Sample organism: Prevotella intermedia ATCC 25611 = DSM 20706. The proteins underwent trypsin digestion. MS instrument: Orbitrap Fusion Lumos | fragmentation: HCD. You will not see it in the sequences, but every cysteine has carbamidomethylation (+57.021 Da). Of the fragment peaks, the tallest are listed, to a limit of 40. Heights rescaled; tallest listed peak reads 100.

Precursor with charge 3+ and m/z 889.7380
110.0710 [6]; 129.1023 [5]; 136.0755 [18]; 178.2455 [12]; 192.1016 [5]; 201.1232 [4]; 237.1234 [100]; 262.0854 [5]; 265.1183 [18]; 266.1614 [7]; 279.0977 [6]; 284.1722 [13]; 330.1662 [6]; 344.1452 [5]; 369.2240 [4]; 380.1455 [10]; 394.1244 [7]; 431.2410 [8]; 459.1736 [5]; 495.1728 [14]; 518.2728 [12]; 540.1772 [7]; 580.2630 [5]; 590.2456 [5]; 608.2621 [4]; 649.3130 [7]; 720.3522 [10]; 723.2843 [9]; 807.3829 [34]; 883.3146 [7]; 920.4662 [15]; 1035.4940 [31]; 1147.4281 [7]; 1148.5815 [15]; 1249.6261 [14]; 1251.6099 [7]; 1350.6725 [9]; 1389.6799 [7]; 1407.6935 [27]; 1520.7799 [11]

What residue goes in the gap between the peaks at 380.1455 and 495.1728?
The two peaks differ by 115.0273; this matches aspartate (D), residue mass 115.0269.

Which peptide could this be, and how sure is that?
#1 TYDDLDYNM(ox)LGTTLDISAMSFHK (confidence 99%)

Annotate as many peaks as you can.
y2+ (284.1722), y3+ (431.2410), y4+ (518.2728), y5+ (649.3130), y6+ (720.3522), y7+ (807.3829), y8+ (920.4662), y9+ (1035.4940), y10+ (1148.5815), y11+ (1249.6261), y12+ (1350.6725), y13+ (1407.6935), y14+ (1520.7799), b2+ (265.1183), b3+ (380.1455), b4+ (495.1728), b5+ (608.2621), b6+ (723.2843), b9+ (1147.4281), y1-H2O+ (129.1023), y2-H2O+ (266.1614), y13-H2O+ (1389.6799), b5-H2O+ (590.2456), a2+ (237.1234), a5+ (580.2630), IS internal (201.1232), NM(ox) internal (262.0854), YD internal (279.0977), TLD internal (330.1662), DDL internal (344.1452), YDD internal (394.1244), DDLD internal (459.1736), DYNM(ox) internal (540.1772), Imm-H (110.0710), Imm-Y (136.0755)

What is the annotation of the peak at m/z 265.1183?
m/z 265.1183 is labelled b2+, which refers to the first 2 residues (TY), charge 1+.

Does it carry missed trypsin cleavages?
Count: 0.